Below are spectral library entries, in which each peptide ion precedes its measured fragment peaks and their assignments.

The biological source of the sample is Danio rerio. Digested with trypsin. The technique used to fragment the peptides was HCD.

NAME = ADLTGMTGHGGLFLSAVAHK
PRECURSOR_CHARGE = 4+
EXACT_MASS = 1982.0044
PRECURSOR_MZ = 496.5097
|Ion m/z|relative abundance|ion|
|:-:|:-:|:-:|
|152.107|75||
|156.077|115||
|159.077|528|a2|
|173.129|254||
|175.119|78||
|181.108|65||
|183.113|76||
|187.072|443|b2|
|187.087|69||
|187.145|281||
|195.088|79||
|197.129|78||
|201.124|545||
|209.104|226||
|215.140|453||
|227.222|142||
|229.119|93||
|233.165|153||
|243.134|187||
|254.151|121||
|266.162|213|y2-H2O|
|270.124|215||
|284.173|496|y2|
|298.119|119||
|300.156|104|b3|
|306.677|80|y6 2+|
|308.173|69|int. VAH|
|319.162|196||
|355.210|317|y3|
|376.194|158||
|434.189|204||
|438.246|109||
|454.278|298|y4|
|466.242|147||
|484.198|96||
|489.279|222||
|523.266|65||
|525.315|323|y5|
|569.342|112||
|583.186|624||
|594.336|89|y6-H2O|
|612.348|1000|y6|
|618.849|92|y12 2+|
|619.352|108|y12 2+ isotope|
|636.347|430||
|696.270|345||
|697.882|85|y14 2+|
|698.385|102|y14 2+ isotope|
|711.326|219||
|725.432|270|y7|
|749.432|205||
|784.374|74||
|791.487|104||
|791.913|195|y16 2+|
|794.365|65||
|812.374|255||
|842.437|160|y17 2+|
|858.395|189||
|872.501|122|y8|
|959.443|248||
|1072.527|92||
|1099.629|170|y11|
|1111.520|83|b12|
|1299.655|67||
Confidence: 99%

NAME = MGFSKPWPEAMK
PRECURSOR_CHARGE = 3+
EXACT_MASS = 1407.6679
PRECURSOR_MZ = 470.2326
|Ion m/z|relative abundance|ion|
|:-:|:-:|:-:|
|147.113|162|y1|
|150.059|120||
|175.119|127||
|177.103|125||
|185.165|266||
|187.145|180||
|189.070|67|b2|
|197.129|43||
|198.124|62||
|199.181|671||
|205.098|54||
|206.100|79||
|213.160|79||
|215.140|136||
|216.135|238||
|227.104|36||
|227.176|138||
|227.226|61||
|251.106|41||
|251.122|159||
|256.145|39||
|260.197|41||
|276.135|35|b5 2+|
|276.156|42||
|278.154|68|y2|
|284.140|81||
|288.137|43||
|298.141|87||
|322.188|62||
|329.219|58||
|349.191|73|y3|
|375.226|48||
|377.179|34||
|387.681|121||
|412.766|46||
|428.288|93||
|429.182|44||
|429.713|44|y7 2+|
|442.267|35||
|451.231|45||
|462.179|66||
|493.761|42|y8 2+|
|514.238|57||
|515.320|122||
|575.287|371|y5|
|579.290|67||
|598.357|56||
|613.298|37||
|616.368|1000||
|639.324|81|y11 2+|
|662.355|148||
|677.303|40||
|711.442|43||
|714.345|302||
|726.359|413||
|729.452|166||
|761.366|72|y6|
|774.354|183||
|809.423|143||
|825.428|102||
|858.420|438|y7|
|923.351|103||
|1000.488|36||
|1073.553|41|y9|
Confidence: 99%

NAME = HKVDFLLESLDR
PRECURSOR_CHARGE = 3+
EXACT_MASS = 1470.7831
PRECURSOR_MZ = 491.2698
|Ion m/z|relative abundance|ion|
|:-:|:-:|:-:|
|155.093|36||
|157.134|46||
|158.093|46|y1-NH3|
|165.102|33||
|169.134|32||
|173.129|41|int. SL-CO|
|175.119|413|y1|
|199.181|46||
|201.124|40|int. SL|
|215.103|35|int. VD|
|215.140|99|int. LE-CO|
|227.216|198||
|227.232|98||
|233.165|66||
|235.108|41|int. DF-CO|
|240.633|33|b4 2+|
|243.135|80|int. LE|
|263.104|34|int. DF|
|266.163|80|b2|
|273.120|100|y2-NH3|
|274.664|316||
|290.147|125|y2|
|297.174|46||
|300.170|110||
|312.157|29||
|314.168|82|b5 2+|
|334.201|103||
|347.706|78||
|348.198|133||
|356.711|990||
|356.740|30||
|361.704|60|b6-H2O 2+|
|362.171|57|int. VDF|
|370.710|96|b6 2+|
|386.205|35|y3-NH3|
|390.741|30||
|403.231|114|y3|
|413.254|137||
|421.171|37||
|460.303|34||
|462.246|37|b4-H2O|
|473.237|50|y4-NH3|
|480.257|140|b4|
|531.326|37||
|548.321|73||
|558.327|36||
|575.355|54||
|593.343|46||
|599.332|54|a5|
|601.296|203|y5-H2O|
|602.290|69||
|603.353|47||
|619.306|1000|y5|
|627.326|206|b5|
|695.390|42||
|696.372|55||
|712.419|67|a6|
|722.400|54|b6-H2O|
|732.309|38||
|732.390|704|y6|
|740.410|316|b6|
|845.473|41|y7|
|853.495|42|b7|
|869.453|32||
Confidence: 99%

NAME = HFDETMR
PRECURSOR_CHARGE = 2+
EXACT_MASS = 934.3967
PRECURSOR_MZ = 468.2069
|Ion m/z|relative abundance|ion|
|:-:|:-:|:-:|
|101.071|52||
|102.055|98|immonium E|
|104.053|22|immonium M|
|110.072|1000|immonium H|
|112.087|43|immonium R-NH3|
|115.087|25||
|116.071|28||
|120.081|43|immonium F|
|129.103|73||
|136.076|42||
|138.067|28||
|147.113|29||
|158.093|61|y1-NH3|
|173.129|33||
|175.119|239|y1|
|196.145|25||
|197.129|67||
|212.119|36||
|218.122|26||
|227.219|48||
|230.114|45||
|235.083|85||
|252.110|210||
|257.140|151|a2|
|285.135|89|b2|
|289.135|22|y2-NH3|
|336.132|33||
|338.183|20||
|355.122|37||
|363.142|27||
|363.636|29||
|364.126|59||
|369.190|31||
|377.634|25||
|381.153|143|b6 2+|
|382.138|37||
|390.210|71||
|407.209|40|y3|
|419.644|28||
|423.163|21||
|433.148|37||
|435.200|20||
|435.237|32||
|442.657|26||
|450.172|49||
|451.157|42||
|455.847|22||
|456.177|37||
|460.235|58||
|461.850|42||
|462.180|53||
|502.300|23||
|519.256|32||
|536.251|130|y4|
|564.242|40||
|571.702|20||
|651.278|235|y5|
|663.314|36||
|721.372|27||
|734.378|22||
|762.382|22||
|780.389|26||
|797.370|53||
|798.347|387|y6|
Confidence: 99%